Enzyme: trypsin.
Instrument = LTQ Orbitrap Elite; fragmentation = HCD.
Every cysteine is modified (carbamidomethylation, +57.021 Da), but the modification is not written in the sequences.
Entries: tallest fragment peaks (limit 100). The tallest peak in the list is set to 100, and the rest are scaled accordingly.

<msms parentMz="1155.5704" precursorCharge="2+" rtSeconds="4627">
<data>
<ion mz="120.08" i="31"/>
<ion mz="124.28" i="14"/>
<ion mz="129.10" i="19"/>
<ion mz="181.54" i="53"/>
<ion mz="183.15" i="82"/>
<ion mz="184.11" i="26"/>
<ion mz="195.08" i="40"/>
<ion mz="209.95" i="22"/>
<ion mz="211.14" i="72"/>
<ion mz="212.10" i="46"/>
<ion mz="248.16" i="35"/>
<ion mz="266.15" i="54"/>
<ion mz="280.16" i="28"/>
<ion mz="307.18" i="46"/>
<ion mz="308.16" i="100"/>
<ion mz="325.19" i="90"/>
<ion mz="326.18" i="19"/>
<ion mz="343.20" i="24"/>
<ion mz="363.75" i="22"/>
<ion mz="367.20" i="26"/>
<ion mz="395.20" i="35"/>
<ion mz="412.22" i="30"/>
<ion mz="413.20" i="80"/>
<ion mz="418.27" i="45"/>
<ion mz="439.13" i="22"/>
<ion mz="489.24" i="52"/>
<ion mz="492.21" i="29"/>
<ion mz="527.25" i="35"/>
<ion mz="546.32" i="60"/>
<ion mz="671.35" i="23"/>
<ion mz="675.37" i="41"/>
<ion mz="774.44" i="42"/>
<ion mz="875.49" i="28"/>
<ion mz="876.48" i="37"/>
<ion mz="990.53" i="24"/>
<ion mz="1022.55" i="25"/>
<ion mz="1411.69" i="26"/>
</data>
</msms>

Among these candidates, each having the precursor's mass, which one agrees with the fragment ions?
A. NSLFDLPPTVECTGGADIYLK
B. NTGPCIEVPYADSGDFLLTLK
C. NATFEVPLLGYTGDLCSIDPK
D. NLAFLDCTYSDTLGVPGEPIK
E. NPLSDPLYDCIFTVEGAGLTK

Answer E: NPLSDPLYDCIFTVEGAGLTK.

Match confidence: 0.99
Peak assignments: b3-NH3+ (308.16); b3+ (325.19); internal-PL-CO (183.15); internal-PLSD (413.20); internal-PL (211.14); y6+ (546.32); internal-DPLY (489.24); b2+ (212.10); b3-H2O+ (307.18); y4+ (418.27); y8+ (774.44); y7+ (675.37); b2-NH3+ (195.08); y2+ (248.16); b5+ (527.25); b4-NH3+ (395.20); immonium F (120.08); b4+ (412.22); y9+ (875.49); a2+ (184.11); y10+ (1022.55); internal-AGLT (343.20); y1-H2O+ (129.10)